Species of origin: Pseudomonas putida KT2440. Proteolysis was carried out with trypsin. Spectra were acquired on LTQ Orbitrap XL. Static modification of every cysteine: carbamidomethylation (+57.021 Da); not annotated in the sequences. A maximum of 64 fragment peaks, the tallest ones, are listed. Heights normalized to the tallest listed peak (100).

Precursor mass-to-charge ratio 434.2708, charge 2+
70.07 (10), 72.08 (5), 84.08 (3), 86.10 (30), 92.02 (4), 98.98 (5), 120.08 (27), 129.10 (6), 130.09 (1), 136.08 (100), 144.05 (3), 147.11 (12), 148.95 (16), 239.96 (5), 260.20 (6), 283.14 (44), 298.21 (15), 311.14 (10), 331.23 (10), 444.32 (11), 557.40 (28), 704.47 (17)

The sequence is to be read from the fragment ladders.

With a charge of 2+, the precursor at m/z 434.2708 amounts to 866.527 Da as a neutral molecule.

The y series goes from the C-terminus, and its starting value is water plus a proton (19.018):
y1 147.11: +128.09 = K
y2 260.20: +113.09 = L/I
y3 331.23: +71.03 = A
y4 444.32: +113.09 = L/I
y5 557.40: +113.08 = L/I
y6 704.47: +147.07 = F
Remaining mass between the last y ion and MH+: 163.06 = Y

Peptide matched to the spectrum: YFILALK, computed mass 866.527 Da. These steps cannot tell L from I.

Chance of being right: 99%
What each peak is: 84.08 is K-NH3 immonium, 86.10 is L/I immonium, 120.08 is F immonium, 129.10 is y(1)-H2O, 130.09 is y(1)-NH3, 136.08 is Y immonium, 147.11 is y(1), 260.20 is y(2), 283.14 is a(2), 298.21 is int ILA, 311.14 is b(2), 331.23 is y(3), 444.32 is y(4), 557.40 is y(5), 704.47 is y(6)